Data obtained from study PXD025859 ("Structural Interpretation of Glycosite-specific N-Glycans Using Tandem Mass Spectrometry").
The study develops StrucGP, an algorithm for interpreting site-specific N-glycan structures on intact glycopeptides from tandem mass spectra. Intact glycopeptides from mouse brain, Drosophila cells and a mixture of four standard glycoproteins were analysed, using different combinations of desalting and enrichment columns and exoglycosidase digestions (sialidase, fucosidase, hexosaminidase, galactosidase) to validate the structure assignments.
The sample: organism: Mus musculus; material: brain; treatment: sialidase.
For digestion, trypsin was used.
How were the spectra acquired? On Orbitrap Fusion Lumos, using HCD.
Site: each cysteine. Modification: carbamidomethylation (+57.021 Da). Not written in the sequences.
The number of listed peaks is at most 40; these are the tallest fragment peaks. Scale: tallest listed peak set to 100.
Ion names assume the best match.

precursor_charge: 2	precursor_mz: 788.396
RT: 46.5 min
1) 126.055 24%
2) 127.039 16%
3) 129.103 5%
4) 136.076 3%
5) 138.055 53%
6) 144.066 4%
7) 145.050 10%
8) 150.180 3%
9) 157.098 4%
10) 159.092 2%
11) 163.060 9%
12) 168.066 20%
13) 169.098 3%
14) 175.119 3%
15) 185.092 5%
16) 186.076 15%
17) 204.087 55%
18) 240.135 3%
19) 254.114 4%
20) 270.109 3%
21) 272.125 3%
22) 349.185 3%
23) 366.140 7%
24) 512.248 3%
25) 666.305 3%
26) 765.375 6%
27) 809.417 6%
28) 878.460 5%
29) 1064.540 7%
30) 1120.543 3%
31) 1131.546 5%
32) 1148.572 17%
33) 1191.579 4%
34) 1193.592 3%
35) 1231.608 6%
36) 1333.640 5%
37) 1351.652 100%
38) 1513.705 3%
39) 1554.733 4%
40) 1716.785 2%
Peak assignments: 512.248 = y5 | 809.417 = y8 | 1120.543 = y11 | 1191.579 = y12 | 185.092 = b2 | 272.125 = b3 | 1064.540 = b11 | 254.114 = b3-H2O | 157.098 = a2
Call: SPSLASSHPSLHGALD
Confidence: fairly high, 85%
Alternative assignments: anything else, very low, 15%
PTMs: none
Chemical formula: C67H106N20O24
Monoisotopic mass: 1574.7689 Da
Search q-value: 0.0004
Protein's organism: Mus musculus
Measured neutral mass: 1574.777 Da
Cleavage: one end was not made by the enzyme
Order not shown by the fragments: S1-P2, S6-H8, P9-L11, H12-D16